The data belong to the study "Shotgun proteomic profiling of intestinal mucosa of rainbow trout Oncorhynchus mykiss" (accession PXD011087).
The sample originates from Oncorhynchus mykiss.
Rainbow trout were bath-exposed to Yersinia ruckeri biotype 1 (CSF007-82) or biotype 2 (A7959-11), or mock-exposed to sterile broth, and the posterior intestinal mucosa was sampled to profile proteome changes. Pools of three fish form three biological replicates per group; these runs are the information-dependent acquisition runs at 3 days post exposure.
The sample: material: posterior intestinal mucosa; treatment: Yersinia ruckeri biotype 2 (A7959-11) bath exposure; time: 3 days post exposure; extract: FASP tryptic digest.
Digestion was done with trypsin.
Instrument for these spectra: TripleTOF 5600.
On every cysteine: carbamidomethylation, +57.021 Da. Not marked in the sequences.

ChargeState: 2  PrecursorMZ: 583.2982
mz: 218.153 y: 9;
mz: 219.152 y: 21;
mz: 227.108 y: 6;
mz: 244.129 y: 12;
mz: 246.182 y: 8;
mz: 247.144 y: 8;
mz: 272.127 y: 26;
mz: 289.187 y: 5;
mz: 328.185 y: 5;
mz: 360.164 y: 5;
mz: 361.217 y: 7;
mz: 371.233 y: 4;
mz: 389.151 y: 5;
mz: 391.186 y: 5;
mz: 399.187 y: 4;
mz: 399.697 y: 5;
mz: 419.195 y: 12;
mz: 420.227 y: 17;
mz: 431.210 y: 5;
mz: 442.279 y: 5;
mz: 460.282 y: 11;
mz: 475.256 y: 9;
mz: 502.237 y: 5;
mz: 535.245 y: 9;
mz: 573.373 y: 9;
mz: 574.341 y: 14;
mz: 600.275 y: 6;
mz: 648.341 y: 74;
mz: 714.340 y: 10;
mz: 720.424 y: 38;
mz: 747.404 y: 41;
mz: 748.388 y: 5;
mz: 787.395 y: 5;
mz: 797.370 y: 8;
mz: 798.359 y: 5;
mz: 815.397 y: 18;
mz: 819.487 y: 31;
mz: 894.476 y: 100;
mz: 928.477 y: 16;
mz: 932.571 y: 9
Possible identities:
1. DGVFVLDMAAK (very high)
Mods: none | Chemical formula: C52H84N12O16S | Error: -2.6 ppm | Explained intensity: 56% | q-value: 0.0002 | Measured neutral mass: 1164.582 Da | Order taken from the database: D1-V3, A10-K11
Marked peaks:
218.153: y2
289.187: y3
420.227: y4
535.245: y5
648.341: y6
747.404: y7
894.476: y8
272.127: b3
419.195: b4
244.129: a3
247.144: internal-VF
328.185: internal-VLD
389.151: internal-DMAA
475.256: internal-FVLD